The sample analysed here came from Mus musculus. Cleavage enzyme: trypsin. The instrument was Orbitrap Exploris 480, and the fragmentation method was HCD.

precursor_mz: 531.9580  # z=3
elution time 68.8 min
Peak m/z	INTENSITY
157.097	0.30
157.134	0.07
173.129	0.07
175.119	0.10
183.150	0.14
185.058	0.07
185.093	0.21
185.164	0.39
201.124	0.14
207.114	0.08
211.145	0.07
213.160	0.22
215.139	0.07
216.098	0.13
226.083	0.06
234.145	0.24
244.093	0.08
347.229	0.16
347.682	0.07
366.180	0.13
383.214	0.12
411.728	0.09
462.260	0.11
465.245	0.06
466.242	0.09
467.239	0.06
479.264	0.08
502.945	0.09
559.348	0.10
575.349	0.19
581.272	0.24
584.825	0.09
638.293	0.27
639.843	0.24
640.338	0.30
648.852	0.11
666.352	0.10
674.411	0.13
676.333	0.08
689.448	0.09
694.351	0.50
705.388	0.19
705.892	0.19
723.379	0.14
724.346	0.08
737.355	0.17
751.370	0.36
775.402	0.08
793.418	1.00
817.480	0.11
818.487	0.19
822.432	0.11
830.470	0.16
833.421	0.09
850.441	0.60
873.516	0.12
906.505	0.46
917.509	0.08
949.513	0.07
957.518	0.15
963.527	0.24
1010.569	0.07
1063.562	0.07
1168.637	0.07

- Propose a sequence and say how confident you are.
  SPLQASHAQVLDLSK
Match probability: 99%
Other possibilities: none in contention

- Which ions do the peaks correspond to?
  {"157.097": "a2", "185.093": "b2", "234.145": "y2", "347.229": "y3", "462.260": "y4", "479.264": "b5-H2O", "575.349": "y5", "584.825": "y11 2+", "639.843": "y12-H2O 2+", "640.338": "y12-NH3 2+", "648.852": "y12 2+", "674.411": "y6", "705.388": "y13 2+", "705.892": "y13 2+ isotope", "873.516": "y8", "1010.569": "y9", "1168.637": "y11"}

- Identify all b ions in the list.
  b2.

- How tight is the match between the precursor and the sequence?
  The deviation from the calculated m/z of 531.9580 is 0.0 ppm.